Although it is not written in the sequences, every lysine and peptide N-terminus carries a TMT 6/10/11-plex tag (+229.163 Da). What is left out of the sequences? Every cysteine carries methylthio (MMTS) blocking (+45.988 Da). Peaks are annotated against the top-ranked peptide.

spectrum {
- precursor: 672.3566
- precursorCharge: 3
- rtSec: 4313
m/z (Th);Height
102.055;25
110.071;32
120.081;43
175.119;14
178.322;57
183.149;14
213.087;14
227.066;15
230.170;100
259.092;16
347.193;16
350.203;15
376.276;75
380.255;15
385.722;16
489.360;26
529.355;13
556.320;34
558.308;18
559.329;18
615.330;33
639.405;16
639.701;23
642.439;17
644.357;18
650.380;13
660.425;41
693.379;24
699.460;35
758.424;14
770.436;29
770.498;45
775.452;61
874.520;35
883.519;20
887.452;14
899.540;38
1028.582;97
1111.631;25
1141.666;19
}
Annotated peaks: 175.119 is y1 | 770.436 is b5 | 883.519 is b6 | 1111.631 is b8 | 556.320 is y6-H3PO4 | 693.379 is y7-H3PO4 | 347.193 is y7-H3PO4^2 | 639.701 is precursor-H3PO4^3 | 110.071 is imm. H | 230.170 is whole tag
Proposed peptide: NLNQALLDLHALGS[+79.9663]AR
Assignment confidence: 0.90
Competing matches: none found
Calculated monoisotopic mass: 2014.0564 Da | Share of listed intensity explained: 27% | Bonds covered: 4 of 15 | Observed mass: 2014.048 Da | Residues whose order the peaks leave open: N1-A5, L7-D8, L9-A15
Probable second peptide in the scan: LVSIGAEEIVDGNLK [z=3] - 376.276 is y1 | 489.360 is y2 | 529.355 is b3 | 642.439 is b4 | 660.425 is y4 | 699.460 is b5 | 770.498 is b6 | 775.452 is y5 | 874.520 is y6 | 899.540 is b7 | 1028.582 is b8 | 1141.666 is b9

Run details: Taxon: Mus musculus. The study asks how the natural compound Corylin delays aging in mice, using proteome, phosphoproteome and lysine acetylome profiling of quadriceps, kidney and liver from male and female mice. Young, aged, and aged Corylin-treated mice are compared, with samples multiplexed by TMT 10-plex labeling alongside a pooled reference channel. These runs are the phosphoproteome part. Protease for the digest: trypsin. Which instrument? Orbitrap Fusion Lumos.